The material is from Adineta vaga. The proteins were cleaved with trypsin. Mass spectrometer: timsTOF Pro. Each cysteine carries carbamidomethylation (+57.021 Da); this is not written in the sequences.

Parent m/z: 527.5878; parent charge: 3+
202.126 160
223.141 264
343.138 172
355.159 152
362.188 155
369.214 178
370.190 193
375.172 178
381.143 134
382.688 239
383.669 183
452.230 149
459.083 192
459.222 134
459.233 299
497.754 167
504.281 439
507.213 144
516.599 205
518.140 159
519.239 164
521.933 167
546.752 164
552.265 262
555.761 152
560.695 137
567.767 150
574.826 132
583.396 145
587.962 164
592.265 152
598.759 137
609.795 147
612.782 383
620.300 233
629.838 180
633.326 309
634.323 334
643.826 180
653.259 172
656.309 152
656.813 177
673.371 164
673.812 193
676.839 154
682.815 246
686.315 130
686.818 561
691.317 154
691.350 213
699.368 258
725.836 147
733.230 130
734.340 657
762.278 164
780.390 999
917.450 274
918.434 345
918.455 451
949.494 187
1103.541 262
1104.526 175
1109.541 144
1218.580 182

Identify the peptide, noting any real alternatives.
LSYNWHFEITDR
Estimated confidence: 99%

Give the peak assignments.
m/z 459.222: y7++
m/z 504.281: y4
m/z 552.265: y8++
m/z 633.326: y5
m/z 725.836: y11-NH3++
m/z 734.340: y11++
m/z 780.390: y6
m/z 917.450: y7
m/z 1103.541: y8

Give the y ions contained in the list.
y4, y5, y6, y7, y8 and y11.

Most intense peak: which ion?
mz=780.390; ion=y6; description=the last 6 residues (FEITDR), charge 1+

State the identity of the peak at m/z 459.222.
The peak at m/z 459.222 is the ion y7++, which here means the last 7 residues (HFEITDR), charge 2+.

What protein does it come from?
Major vault protein (IZO911_LOCUS29663, A0A814XTM3, Adineta steineri), residues 576 to 587 (other genes whose proteins hold it: 10).